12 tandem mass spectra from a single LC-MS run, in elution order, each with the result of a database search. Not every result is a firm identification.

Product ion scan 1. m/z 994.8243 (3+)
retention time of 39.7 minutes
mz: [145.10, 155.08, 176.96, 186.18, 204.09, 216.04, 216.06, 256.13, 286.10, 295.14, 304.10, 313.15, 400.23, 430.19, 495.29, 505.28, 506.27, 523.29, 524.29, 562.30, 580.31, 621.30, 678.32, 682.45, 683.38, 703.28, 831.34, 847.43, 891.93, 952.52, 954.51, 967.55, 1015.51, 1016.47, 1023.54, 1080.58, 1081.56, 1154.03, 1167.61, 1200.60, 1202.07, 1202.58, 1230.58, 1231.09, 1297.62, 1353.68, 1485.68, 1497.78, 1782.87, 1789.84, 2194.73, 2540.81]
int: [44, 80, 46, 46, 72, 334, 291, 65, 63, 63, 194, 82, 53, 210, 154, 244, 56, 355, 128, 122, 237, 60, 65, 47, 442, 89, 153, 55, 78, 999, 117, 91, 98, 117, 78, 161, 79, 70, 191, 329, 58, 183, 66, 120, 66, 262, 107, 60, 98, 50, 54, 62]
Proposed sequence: unassigned

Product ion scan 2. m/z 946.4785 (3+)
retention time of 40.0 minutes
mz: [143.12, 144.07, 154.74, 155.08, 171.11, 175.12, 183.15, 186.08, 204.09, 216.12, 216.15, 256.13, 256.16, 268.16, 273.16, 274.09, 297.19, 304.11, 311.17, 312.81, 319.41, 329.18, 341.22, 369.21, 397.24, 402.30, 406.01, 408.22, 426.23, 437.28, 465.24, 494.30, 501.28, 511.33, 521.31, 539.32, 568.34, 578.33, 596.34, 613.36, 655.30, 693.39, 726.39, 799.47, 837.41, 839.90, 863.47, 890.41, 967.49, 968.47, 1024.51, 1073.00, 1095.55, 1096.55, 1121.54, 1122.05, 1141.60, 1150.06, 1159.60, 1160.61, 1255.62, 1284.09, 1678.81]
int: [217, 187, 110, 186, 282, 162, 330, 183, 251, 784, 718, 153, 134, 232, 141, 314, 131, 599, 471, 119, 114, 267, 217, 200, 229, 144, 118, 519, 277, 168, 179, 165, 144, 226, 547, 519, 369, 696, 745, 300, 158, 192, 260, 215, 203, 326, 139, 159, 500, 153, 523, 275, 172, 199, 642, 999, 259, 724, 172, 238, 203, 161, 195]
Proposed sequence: GLTGPIGPP[Oxidation]GPAGAPGDKGEAGPSGPAGPTGAR 40%; other 60%
Annotation:
a2	143.12
int GP	155.08
b2	171.11
y1	175.12
int TGP	256.13
int GPI	268.16
b4-H2O	311.17
b4	329.18
int LTGP	369.21
b5-H2O	408.22
b5	426.23
y5	501.28
a6	511.33
b6-H2O	521.31
b6	539.32
a7	568.34
b7-H2O	578.33
b7	596.34
b8	693.39
y8	726.39
y19^2+	839.90
b10	863.47
y11	967.49
y12	1024.51
y25^2+	1073.00
y13	1095.55
b26-NH3^2+	1096.55
y26^2+	1121.54
y26^2+ isotope	1122.05
b14-H2O	1141.60
y27^2+	1150.06
b14	1159.60
y19	1678.81

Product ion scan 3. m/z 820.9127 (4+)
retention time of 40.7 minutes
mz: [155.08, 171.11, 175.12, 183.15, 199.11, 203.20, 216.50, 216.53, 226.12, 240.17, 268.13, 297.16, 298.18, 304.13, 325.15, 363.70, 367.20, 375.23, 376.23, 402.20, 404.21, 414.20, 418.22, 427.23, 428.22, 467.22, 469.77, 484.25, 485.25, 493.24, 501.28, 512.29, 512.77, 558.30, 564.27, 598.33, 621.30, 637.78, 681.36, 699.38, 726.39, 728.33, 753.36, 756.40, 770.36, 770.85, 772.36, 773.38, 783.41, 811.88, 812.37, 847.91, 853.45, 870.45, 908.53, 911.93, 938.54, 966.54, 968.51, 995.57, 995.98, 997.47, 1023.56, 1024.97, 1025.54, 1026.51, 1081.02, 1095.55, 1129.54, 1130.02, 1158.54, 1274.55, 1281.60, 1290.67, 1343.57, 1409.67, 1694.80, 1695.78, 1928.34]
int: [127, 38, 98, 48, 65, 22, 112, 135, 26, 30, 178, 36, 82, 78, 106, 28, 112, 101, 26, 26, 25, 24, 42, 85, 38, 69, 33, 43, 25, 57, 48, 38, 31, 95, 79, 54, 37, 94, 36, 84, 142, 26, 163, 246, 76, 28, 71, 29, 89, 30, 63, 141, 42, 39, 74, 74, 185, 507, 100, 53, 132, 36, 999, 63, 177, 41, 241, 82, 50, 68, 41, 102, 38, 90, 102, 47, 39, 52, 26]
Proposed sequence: DGVRGLTGPIGPP[Oxidation]GPAGAP[Oxidation]GDKGEAGPSGPAGPTGAR 70%; other 30%
Annotation:
int GP	155.08
int GL	171.11
y1	175.12
int PT	199.11
int GPA	226.12
int GPP[Oxidation]	268.13
int PAGA	297.16
int GPP[Oxidation]G	325.15
y8^2+	363.70
int P[Oxidation]GDK	414.20
b9-H2O^2+	418.22
b9^2+	427.23
b4	428.22
int P[Oxidation]GPAGA	467.22
y11^2+	484.25
b5	485.25
int PP[Oxidation]GPAG	493.24
y5	501.28
b11^2+	512.29
y12^2+	512.77
y6	558.30
b6	598.33
b7-H2O	681.36
b7	699.38
y8	726.39
y26^3+	753.36
b8	756.40
y27^3+	772.36
y9	783.41
y19^2+	847.91
b9	853.45
y10	870.45
y21^2+	911.93
a10	938.54
b10	966.54
a11	995.57
y23^2+	995.98
b11	1023.56
y25^2+	1081.02
y13	1095.55
y26^2+	1129.54
y15	1281.60
b14	1290.67
y19	1694.80

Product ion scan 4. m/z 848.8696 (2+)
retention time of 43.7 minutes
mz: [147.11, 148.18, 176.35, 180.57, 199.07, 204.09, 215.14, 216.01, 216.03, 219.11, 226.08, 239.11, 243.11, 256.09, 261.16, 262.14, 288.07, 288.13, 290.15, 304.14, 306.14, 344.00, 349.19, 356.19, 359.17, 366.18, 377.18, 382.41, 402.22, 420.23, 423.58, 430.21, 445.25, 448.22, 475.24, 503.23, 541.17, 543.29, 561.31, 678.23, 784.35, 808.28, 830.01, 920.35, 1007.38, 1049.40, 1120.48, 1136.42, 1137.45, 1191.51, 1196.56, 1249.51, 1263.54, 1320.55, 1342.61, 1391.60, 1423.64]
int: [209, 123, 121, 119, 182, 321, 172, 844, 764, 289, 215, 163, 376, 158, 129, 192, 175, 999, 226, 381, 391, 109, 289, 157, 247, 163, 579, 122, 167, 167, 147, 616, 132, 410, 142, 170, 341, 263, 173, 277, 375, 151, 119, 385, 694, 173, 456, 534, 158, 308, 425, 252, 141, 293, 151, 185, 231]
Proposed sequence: GTFAALSELHC[Glutathione]DK 85%; other 15%
Mass error: +0.8 ppm
Intensity explained: 41%
Stretches of unproven order: G1-F3, L9-C11
Annotation:
y1	147.11
y2	262.14
b3-H2O	288.13
int FAA	290.15
b3	306.14
a4	349.19
b4-H2O	359.17
b4	377.18
a5	420.23
b5-H2O	430.21
b5	448.22
b6-H2O	543.29
b6	561.31
y5	920.35
y6	1049.40
y7	1136.42
y8	1249.51
y9	1320.55
y10	1391.60

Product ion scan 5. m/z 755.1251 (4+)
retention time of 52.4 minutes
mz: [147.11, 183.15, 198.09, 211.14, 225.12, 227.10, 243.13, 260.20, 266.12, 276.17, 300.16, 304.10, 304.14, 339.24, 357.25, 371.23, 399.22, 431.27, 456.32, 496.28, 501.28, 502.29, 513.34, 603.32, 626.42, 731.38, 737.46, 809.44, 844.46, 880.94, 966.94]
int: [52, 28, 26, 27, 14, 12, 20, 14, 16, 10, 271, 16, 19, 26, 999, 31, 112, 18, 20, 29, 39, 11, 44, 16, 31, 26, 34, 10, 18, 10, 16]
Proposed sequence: KFAC[Carbamidomethyl]N[Deamidated]GTVIEHPEYGEVIQLQGDQRK 45%; other 55%
Annotation:
y1	147.11
b2	276.17
y3	431.27
y5	603.32
y6	731.38
y7	844.46
b17^2+	966.94

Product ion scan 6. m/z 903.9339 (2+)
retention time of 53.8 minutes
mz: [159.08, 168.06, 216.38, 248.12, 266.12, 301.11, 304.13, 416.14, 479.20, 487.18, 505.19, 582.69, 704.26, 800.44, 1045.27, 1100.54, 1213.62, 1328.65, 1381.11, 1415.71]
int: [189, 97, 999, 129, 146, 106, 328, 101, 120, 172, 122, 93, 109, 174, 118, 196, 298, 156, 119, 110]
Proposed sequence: GAHPGPGLLDNAIDSGSSAA 90%
Mass error: -0.6 ppm
Intensity explained: 34%
Stretches of unproven order: G1-H3, P4-L9, D10-A12, G16-S17, S18-A20
Annotation:
y3	248.12
b3	266.12
y6	479.20
b9	800.44
b12	1100.54
b13	1213.62
b14	1328.65
b15	1415.71

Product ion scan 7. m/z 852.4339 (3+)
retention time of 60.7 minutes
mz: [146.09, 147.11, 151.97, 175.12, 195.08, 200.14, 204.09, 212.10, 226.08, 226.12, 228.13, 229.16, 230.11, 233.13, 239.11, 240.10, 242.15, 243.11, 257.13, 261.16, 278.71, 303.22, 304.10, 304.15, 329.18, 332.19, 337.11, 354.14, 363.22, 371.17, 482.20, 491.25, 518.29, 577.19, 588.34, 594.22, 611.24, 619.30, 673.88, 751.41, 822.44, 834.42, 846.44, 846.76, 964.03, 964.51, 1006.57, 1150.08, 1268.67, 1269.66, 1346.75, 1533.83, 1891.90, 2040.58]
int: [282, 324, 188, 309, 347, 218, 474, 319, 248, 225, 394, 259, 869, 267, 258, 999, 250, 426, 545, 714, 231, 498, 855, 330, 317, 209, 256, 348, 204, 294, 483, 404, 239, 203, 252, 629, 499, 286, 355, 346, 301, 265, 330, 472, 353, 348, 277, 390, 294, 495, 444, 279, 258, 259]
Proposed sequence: QQNQELQEQLRGLEQLQTENK at M+1 90%
Intensity explained: 28%
Stretches of unproven order: Q4-E5, L6-L16, T18-E19
Annotation:
y1	147.11
b2-H2O	239.11
b2-NH3	240.10
b2	257.13
y2	261.16
b3-NH3	354.14
b3	371.17
b4-NH3	482.20
y4	491.25
b5-NH3	611.24
y5	619.30
y16^2+	964.03

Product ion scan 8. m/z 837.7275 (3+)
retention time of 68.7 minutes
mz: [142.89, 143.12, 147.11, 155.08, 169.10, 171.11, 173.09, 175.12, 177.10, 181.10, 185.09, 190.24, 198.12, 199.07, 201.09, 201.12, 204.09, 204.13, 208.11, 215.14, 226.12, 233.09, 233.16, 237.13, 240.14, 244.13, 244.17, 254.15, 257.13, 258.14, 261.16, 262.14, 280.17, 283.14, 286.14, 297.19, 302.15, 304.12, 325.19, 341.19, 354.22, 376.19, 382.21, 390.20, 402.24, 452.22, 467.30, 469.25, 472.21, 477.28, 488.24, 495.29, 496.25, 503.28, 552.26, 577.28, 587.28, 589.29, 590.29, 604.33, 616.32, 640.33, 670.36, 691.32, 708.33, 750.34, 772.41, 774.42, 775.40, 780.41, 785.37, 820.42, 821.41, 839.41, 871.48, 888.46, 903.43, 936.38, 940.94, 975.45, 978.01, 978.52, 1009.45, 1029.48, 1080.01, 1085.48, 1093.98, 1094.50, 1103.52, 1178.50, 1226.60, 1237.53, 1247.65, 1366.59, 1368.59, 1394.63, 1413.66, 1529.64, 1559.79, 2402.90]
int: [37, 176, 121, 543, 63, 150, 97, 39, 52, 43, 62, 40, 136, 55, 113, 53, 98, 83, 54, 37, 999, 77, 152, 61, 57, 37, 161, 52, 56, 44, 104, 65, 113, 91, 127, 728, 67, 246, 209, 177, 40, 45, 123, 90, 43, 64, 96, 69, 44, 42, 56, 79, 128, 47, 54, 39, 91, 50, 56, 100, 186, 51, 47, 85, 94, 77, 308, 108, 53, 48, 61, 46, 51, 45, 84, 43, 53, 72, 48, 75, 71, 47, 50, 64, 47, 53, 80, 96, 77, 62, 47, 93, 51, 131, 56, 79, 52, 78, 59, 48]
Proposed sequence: GPAVGIDLGTTYSC[Glutathione]VGVFQHGK 90%
Mass error: +1.5 ppm
Intensity explained: 45%
Stretches of unproven order: G1-P2, D7-T11, S13-C14, G16-V17
Annotation:
y1	147.11
b2	155.08
a3	198.12
y2	204.13
b3-H2O	208.11
b3	226.12
int GID	286.14
a4	297.19
b4	325.19
y3	341.19
b5	382.21
a6	467.30
y4	469.25
b6-H2O	477.28
b6	495.29
y5	616.32
y7	772.41
y8	871.48
y18-NH3^2+	1085.48
y18^2+	1093.98
y10	1366.59
y11	1529.64

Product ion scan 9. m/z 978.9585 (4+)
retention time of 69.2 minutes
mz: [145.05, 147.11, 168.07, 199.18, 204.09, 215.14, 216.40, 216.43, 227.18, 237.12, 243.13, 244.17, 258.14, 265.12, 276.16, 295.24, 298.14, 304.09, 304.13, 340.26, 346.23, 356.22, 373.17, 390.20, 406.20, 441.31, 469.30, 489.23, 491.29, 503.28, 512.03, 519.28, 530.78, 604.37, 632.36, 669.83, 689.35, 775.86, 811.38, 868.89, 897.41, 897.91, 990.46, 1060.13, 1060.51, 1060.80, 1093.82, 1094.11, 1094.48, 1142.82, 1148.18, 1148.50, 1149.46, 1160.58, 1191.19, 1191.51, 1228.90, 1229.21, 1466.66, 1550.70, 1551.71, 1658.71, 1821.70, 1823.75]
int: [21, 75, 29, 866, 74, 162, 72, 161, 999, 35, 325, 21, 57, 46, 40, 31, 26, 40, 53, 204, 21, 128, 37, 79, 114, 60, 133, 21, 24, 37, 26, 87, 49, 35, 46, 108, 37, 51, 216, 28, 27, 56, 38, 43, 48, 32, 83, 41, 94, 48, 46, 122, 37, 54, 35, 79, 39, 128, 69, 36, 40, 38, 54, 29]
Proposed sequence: LLLEYTDTNYEERQYSVGDAPDYDRSQWLNEK at M+2 98%
Intensity explained: 76%
Stretches of unproven order: D7-Y15, S16-V17, P21-D22, Y23-D24, R25-Q27
Annotation:
y1	147.11
a2	199.18
int LE-CO	215.14
b2	227.18
int YT-CO	237.12
int LE	243.13
y2-H2O	258.14
int YT	265.12
y2	276.16
b3	340.26
int LLE	356.22
y3-NH3	373.17
y3	390.20
int LEY	406.20
a4	441.31
b4	469.30
y4	503.28
int LLEY	519.28
y8^2+	530.78
a5	604.37
b5	632.36
y10^2+	669.83
y5	689.35
y12^2+	775.86
y13^2+	811.38
y14^2+	868.89
y15^2+	897.41
y15^2+ isotope	897.91
y17^2+	990.46
y26^3+	1060.13
y27^3+	1093.82
y28^3+	1148.18
y29^3+	1191.19
y30^3+	1228.90
b12-H2O	1466.66
y12	1550.70
y12 isotope	1551.71

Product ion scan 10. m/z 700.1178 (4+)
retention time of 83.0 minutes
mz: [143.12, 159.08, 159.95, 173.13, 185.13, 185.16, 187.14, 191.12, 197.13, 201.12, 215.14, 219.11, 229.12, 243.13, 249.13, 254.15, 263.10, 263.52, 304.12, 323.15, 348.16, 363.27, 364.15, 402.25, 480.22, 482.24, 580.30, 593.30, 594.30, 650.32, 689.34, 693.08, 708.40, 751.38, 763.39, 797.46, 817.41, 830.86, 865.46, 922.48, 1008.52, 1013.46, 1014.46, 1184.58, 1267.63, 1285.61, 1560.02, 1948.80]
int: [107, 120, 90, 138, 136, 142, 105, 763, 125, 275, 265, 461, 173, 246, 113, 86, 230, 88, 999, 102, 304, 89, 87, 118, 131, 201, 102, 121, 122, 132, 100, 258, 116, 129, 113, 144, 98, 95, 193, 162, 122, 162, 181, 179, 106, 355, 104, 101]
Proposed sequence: AFEIVEALQEHPRDPNQILIGYSR at M+2 85%; other 15%
Intensity explained: 22%
Stretches of unproven order: A1-F2, I4-H11, P12-I18, G21-R24
Annotation:
a2	191.12
b2	219.11
b3	348.16
y4	482.24
y6	708.40
b11	1267.63

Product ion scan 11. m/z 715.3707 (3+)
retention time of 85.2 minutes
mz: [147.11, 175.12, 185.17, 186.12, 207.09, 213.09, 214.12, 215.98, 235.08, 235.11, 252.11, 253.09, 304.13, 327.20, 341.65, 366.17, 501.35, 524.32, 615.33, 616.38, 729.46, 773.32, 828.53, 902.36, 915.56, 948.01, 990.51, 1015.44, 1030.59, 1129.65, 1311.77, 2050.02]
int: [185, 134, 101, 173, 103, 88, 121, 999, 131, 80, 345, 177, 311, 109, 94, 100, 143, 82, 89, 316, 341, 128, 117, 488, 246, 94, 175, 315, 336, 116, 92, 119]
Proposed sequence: [Carbamidomethyl]-GHYTEGAELVDSVLDVVRK 55%; GH[Carbamidomethyl]YTEGAELVDSVLDVVRK 15%; other 30%
Same sequence; the site is what is uncertain.
Annotation (best match):
y1	147.11
b2	252.11
y4	501.35
y5	616.38
y6	729.46
b7	773.32
y7	828.53
b8	902.36
y8	915.56
b9	1015.44
y9	1030.59
y10	1129.65

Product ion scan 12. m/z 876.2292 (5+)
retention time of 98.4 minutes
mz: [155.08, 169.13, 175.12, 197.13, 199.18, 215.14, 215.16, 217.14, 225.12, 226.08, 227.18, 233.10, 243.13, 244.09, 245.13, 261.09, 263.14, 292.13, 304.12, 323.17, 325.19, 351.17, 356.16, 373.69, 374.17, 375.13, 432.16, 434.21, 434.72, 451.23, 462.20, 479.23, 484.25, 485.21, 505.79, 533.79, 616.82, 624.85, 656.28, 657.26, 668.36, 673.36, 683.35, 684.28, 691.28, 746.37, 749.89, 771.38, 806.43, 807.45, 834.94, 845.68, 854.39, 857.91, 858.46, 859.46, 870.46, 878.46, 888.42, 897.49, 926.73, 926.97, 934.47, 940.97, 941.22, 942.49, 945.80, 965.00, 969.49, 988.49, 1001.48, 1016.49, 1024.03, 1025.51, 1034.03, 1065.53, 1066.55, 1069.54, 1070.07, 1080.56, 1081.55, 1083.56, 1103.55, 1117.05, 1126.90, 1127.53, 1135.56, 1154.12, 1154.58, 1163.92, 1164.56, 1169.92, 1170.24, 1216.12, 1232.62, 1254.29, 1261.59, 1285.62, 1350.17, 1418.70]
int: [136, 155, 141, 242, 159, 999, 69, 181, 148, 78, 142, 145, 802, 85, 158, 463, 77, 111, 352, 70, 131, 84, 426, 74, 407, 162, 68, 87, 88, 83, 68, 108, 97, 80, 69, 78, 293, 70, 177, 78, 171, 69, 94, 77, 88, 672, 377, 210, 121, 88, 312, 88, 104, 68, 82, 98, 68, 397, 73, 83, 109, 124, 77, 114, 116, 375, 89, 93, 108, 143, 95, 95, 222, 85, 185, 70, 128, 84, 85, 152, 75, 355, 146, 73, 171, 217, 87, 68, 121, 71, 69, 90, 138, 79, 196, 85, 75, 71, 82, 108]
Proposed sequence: ELMENGPVQALMEVHEDFFLYQSGIYSHTPVSLGRPER at M+1 90%
Intensity explained: 40%
Stretches of unproven order: E1-L2, E4-Q9, A10-L11, M12-V14, H15-F18, H28-T29, P30-E37
Annotation:
y1	175.12
a2	215.14
b2-H2O	225.12
b2	243.13
int PVQ	325.19
b3-H2O	356.16
b3	374.17
int MEN	375.13
int MENG	432.16
b4-H2O	485.21
y9^2+	505.79
y11^2+	624.85
b6-H2O	656.28
b6-NH3	657.26
y12^2+	668.36
y13^2+	749.89
y14^2+	806.43
y15^2+	834.94
y16^2+	878.46
y17^2+	942.49
y24^3+	945.80
y18^2+	1024.03
y27^3+	1065.53
y19^2+	1080.56
y29^3+	1126.90
y20^2+	1154.12
b11-H2O	1164.56

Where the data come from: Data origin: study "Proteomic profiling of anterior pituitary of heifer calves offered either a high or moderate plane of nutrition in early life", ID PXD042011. Sample source (organism): Bos taurus. Conditions of this sample: material: anterior pituitary; time: 21 weeks of age. The peptides come from proteins digested with trypsin. Peptides were fragmented with HCD and the spectra were recorded on Q Exactive HF.